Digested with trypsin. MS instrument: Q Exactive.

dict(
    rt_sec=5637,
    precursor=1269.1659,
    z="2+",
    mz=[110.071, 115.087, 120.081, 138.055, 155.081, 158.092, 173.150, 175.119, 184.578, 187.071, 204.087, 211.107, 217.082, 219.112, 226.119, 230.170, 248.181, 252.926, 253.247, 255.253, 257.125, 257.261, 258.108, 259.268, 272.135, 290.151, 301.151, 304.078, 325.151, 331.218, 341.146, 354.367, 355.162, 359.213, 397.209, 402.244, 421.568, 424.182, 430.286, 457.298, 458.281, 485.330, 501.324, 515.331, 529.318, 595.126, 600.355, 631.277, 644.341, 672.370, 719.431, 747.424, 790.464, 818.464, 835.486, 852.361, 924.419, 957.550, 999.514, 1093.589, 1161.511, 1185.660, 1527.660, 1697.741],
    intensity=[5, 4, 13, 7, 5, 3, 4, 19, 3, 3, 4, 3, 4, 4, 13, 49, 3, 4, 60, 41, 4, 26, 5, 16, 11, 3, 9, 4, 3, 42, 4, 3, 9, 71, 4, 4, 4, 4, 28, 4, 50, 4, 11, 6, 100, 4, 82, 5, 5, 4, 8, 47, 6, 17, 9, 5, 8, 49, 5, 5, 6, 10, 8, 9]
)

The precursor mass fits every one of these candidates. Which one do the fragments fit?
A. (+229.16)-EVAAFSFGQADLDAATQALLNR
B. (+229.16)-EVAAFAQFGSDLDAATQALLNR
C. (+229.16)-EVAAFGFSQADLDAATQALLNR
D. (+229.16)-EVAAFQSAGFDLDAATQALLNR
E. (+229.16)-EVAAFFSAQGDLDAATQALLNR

B, namely (+229.16)-EVAAFAQFGSDLDAATQALLNR.

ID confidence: 0.99
Matched peaks: 120.081 F immonium, 158.092 y1-NH3, 175.119 y1, 187.071 internal DA, 219.112 internal AF, 230.170 tag ion, 258.108 internal DAA, 272.135 y2-NH3, 290.151 internal AAF, 301.151 internal ATQ, 331.218 a1, 359.213 b1, 402.244 y3, 430.286 a2, 458.281 b2, 501.324 a3, 515.331 y4, 529.318 b3, 600.355 b4, 719.431 a5, 747.424 b5, 790.464 a6, 818.464 b6, 957.550 y9, 1093.589 b8, 1185.660 y11